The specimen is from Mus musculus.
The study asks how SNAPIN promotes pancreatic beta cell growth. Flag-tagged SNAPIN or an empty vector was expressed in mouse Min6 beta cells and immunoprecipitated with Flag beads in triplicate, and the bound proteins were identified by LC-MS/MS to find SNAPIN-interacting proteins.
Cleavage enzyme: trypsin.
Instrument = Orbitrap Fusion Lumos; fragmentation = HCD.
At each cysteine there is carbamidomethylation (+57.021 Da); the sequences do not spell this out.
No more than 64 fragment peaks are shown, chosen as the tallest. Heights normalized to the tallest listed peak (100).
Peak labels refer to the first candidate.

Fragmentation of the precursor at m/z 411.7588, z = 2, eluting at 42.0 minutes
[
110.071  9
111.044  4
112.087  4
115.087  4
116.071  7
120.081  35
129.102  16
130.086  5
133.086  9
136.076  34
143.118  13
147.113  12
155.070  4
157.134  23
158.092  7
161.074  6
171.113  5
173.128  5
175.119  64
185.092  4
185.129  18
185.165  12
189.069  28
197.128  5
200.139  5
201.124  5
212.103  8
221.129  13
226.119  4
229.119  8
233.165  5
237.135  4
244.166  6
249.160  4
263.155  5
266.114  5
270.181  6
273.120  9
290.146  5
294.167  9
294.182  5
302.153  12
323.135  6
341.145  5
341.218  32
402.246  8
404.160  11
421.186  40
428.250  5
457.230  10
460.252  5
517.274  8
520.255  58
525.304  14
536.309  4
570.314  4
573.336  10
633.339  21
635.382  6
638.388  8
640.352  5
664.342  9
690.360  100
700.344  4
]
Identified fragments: [(147.11, "y1"), (244.17, "y2"), (341.22, "y3"), (428.25, "y4"), (525.30, "y5"), (263.16, "y5(2+)"), (638.39, "y6"), (185.13, "b2"), (129.10, "y1-H2O"), (130.09, "y1-NH3"), (157.13, "a2")]
Likeliest peptide: AILPSPPK
Probability: 0.99
Modified residues: none; Theoretical neutral mass: 821.5011 Da; Intensity explained: 17%; Backbone bonds with an ion: 6 of 7; Termini: one end was not made by the enzyme